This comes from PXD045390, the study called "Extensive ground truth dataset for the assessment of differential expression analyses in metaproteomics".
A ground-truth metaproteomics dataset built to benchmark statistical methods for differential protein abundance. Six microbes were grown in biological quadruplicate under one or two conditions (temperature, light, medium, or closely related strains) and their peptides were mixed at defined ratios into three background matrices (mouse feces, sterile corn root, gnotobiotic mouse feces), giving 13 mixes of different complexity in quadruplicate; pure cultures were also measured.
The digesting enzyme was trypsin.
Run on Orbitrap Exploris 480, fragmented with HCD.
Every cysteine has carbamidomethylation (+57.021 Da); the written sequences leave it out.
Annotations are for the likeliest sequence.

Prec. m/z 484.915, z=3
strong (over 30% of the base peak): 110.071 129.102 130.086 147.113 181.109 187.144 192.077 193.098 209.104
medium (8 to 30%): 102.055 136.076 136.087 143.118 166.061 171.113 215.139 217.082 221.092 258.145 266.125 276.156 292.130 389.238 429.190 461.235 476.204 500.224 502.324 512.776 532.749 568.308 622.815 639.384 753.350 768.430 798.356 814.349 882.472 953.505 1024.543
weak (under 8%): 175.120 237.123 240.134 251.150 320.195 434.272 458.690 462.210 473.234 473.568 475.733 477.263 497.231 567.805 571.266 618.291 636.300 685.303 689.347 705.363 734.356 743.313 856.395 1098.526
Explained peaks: 147.113 is y1, 276.156 is y2, 389.238 is y3, 502.324 is y4, 639.384 is y5, 320.195 is y5^2, 768.430 is y6, 882.472 is y7, 953.505 is y8, 1024.543 is y9, 512.776 is y9^2, 622.815 is y11^2, 461.235 is y12^3, 209.104 is b2, 266.125 is b3, 429.190 is b4, 500.224 is b5, 571.266 is b6, 685.303 is b7, 814.349 is b8, 476.204 is b9^2, 532.749 is b10^2, 129.102 is y1-H2O, 130.086 is y1-NH3, 258.145 is y2-H2O, 181.109 is a2, 193.098 is int(GY-CO), 221.092 is int(GY), 251.150 is int(HL), 292.130 is int(GYA), 102.055 is imm(E), 110.071 is imm(H), 136.076 is imm(Y)
Candidate peptides:
1. AHGYAANEHLLEK - 99%
Modifications: none
Backbone bonds with an ion: 12 of 12
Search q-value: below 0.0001
Precursor neutral mass: 1451.723 Da
Residues whose order the peaks leave open: none